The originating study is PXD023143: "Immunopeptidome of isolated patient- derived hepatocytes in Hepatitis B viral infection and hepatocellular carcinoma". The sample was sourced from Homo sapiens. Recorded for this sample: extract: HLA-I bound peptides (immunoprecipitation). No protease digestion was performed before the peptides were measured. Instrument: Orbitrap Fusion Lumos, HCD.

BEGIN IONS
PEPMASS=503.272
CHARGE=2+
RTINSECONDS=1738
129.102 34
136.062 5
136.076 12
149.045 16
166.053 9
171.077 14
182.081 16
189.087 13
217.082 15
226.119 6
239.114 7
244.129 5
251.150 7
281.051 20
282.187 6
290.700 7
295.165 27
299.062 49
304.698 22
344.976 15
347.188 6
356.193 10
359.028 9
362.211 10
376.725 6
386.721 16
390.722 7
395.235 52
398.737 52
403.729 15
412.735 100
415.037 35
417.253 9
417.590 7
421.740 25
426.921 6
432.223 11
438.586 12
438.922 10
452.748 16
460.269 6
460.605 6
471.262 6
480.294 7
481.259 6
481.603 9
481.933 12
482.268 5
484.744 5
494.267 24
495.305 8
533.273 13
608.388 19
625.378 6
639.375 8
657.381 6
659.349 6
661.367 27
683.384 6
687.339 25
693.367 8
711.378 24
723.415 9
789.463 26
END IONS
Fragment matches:
136.076  imm(Y)
182.081  y1
189.087  a2
217.082  b2
239.114  int TH
244.129  int DK
251.150  int HL
295.165  y2
347.188  b6-18^2
356.193  b6^2
386.721  y6-17^2
395.235  y6^2
403.729  b7-18^2
412.735  b7^2
432.223  y3
452.748  y7^2
480.294  int KTHL
494.267  parent-18^2
495.305  int KKTH
533.273  y4
661.367  y5
683.384  a6
693.367  b6-18
711.378  b6
789.463  y6
Sequence: TDKKTHLY (high)
Modified residues: none
Calculated mass: 1004.5291 Da
Intensity explained: 47%
Bond coverage: 7 of 7
Protein's organism: Homo sapiens
Order not fixed by the main ion series: none